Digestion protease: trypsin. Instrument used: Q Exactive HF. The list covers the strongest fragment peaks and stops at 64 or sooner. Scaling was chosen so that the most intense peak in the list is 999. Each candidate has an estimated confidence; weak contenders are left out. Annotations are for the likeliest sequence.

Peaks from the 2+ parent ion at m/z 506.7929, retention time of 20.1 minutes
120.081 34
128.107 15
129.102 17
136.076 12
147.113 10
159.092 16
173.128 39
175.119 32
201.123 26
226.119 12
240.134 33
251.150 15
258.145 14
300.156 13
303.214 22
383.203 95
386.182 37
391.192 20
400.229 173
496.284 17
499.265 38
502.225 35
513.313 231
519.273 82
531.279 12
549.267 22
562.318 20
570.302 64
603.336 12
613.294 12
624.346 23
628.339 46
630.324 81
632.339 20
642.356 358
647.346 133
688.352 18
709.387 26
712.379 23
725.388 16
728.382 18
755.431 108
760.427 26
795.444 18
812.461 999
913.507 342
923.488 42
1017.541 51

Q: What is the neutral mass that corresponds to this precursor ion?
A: 1011.571 Da. Working: subtract the proton mass 1.00728 from the m/z, then multiply by 2.

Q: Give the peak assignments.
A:
173.128  a2
175.119  y1
201.123  b2
226.119  int(PQ)
240.134  b3-18
258.145  b3
300.156  int(GLE)
383.203  y3-17
400.229  y3
496.284  y4-17
513.313  y4
624.346  y5-18
642.356  y5
812.461  y7
913.507  y8

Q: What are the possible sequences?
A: VTGLELPQR
Probability: 99%
Further peaks fit a co-eluting peptide: FTHLAWIQTDRK [z=3] - y1 147.113, y2 303.214, b3 386.182, b4 499.265, b5 570.302, y5 647.346, y6 760.427, y8 1017.541